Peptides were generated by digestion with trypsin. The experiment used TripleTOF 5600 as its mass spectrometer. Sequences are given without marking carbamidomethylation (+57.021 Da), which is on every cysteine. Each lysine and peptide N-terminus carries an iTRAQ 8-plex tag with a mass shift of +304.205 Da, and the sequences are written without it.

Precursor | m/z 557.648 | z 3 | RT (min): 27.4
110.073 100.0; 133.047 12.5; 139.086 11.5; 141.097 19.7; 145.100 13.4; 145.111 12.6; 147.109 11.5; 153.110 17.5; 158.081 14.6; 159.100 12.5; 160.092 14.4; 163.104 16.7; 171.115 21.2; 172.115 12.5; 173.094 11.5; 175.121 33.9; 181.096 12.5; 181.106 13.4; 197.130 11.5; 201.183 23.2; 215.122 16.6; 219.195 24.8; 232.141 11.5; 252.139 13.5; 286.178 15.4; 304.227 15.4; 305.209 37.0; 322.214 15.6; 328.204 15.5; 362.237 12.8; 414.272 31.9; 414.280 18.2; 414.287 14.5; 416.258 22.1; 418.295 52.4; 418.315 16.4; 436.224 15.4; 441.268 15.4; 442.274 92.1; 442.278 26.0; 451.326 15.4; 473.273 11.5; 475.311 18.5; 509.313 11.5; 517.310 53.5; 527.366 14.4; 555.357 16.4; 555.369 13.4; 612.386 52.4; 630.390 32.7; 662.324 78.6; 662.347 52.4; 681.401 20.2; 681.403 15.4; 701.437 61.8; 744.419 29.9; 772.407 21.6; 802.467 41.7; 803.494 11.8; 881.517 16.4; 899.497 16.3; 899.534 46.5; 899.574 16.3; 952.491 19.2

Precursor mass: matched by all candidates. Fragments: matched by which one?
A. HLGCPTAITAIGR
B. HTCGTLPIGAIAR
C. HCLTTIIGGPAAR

HLGCPTAITAIGR, listed as A. Matches among the b and y ions: 12 for A, 2 for B and 3 for C.

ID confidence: 0.99
Ion assignments:
| m/z | ion |
|---|---|
| 110.073 | imm H |
| 442.274 | b1 |
| 701.437 | y7 |
| 517.310 | y5 |
| 612.386 | b3 |
| 899.534 | y9 |
| 802.467 | y8 |
| 175.121 | y1 |
| 630.390 | y6 |
| 744.419 | a4 |
| 416.258 | y4 |
| 772.407 | b4 |
| 171.115 | internal-LG |
| 952.491 | b6-H2O |
| 414.280 | a1 |
| 555.357 | b2 |
| 881.517 | y9-H2O |
| 328.204 | y3-NH3 |
| 286.178 | internal-TAI |
| 441.268 | y9-H2O++ |
| 527.366 | a2 |
| 232.141 | y2 |
| 173.094 | internal-TA |